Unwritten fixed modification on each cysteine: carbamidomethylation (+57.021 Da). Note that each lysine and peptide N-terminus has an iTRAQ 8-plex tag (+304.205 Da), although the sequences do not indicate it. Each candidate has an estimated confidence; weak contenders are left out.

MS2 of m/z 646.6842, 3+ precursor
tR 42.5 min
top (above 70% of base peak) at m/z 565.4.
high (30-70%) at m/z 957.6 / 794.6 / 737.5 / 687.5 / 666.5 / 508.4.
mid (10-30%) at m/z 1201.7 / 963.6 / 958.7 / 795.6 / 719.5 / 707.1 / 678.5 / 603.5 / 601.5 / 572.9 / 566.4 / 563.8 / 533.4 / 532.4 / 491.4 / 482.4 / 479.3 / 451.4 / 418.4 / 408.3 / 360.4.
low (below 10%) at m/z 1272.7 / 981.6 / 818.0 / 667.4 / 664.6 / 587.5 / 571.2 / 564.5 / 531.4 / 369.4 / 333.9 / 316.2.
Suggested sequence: INVYYN[+0.9840]EATGGK
Conf.: 0.95
Precursor error: -2.5 ppm; Intensity explained: 88%; Bonds covered: 9 of 11; Observed mass: 1937.031 Da
Ion assignments: 333.9 y4++; 369.4 y5++; 418.4 b1+; 451.4 y1+; 479.3 b5++; 482.4 y7-H2O++; 491.4 y7++ or y2-NH3+; 508.4 y2+; 532.4 b2+; 563.8 y8-H2O++; 565.4 y3+; 566.4 y3+ M+1; 572.9 y8++; 601.5 b7++; 603.5 a3+; 666.5 y4+; 667.4 y4+ M+1; 678.5 b9-H2O++; 687.5 b9++; 707.1 b10-H2O++; 719.5 y5-H2O+; 737.5 y5+; 794.6 b4+; 795.6 b4+ M+1; 957.6 b5+; 958.7 b5+ M+1; 963.6 y7-H2O+; 981.6 y7+; 1201.7 b7+; 1272.7 b8+

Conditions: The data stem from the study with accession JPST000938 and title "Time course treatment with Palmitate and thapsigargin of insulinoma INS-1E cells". Sample source (organism): Rattus rattus. Sample details: material: INS-1E insulinoma cells; strain: INS-1E. The peptides come from proteins digested with trypsin. Instrument and fragmentation method: LTQ Orbitrap Velos, CID. Fragment m/z values are accurate only to about 0.5.